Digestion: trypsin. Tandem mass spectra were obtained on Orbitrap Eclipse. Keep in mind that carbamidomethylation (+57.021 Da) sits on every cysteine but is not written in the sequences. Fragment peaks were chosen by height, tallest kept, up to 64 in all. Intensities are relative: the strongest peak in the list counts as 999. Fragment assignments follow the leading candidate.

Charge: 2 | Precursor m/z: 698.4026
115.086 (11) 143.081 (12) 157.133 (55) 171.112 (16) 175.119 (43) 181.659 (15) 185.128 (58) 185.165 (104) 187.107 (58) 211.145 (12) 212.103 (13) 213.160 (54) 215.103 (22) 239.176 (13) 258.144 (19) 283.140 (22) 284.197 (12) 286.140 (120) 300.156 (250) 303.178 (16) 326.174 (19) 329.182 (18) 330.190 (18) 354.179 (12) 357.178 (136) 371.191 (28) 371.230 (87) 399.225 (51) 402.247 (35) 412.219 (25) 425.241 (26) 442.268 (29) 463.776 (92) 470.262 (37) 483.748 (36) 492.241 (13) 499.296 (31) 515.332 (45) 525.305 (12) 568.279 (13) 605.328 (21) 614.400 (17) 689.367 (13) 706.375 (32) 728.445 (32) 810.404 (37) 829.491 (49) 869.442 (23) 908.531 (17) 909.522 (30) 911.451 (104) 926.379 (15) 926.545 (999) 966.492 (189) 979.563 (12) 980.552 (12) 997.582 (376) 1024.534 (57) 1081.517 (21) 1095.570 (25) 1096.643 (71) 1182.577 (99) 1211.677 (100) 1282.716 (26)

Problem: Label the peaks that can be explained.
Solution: 926.55 is y8, 997.58 is y9, 300.16 is b3, 357.18 is internal-ADVA, 286.14 is internal-ADV, 1211.68 is y11, 463.78 is y8++, 371.23 is a4, 1096.64 is y10, 185.13 is b2, 187.11 is internal-DV-CO, 157.13 is a2, 399.23 is b4, 829.49 is y7, 515.33 is y4, 175.12 is y1, 470.26 is b5, 402.25 is y3, 728.45 is y6, 499.30 is y9++, 909.52 is y8-NH3, 442.27 is a5, 1282.72 is y12, 412.22 is internal-PTNV, 215.10 is internal-DV, 908.53 is y8-H2O, 614.40 is y5, 171.11 is internal-VA, 303.18 is y2, 525.31 is internal-PTNVI, 980.55 is y9-NH3, 979.56 is y9-H2O

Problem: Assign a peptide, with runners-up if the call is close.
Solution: {"IADVAPTNVIVQR": "almost certain, 99%"}
Likely also present: LVTDPYTLTTDR (2+, m/z 697.86): 213.16 is b2, 492.24 is y4, 605.33 is y5, 706.38 is y6, 869.44 is y7, 966.49 is y8, 1081.52 is y9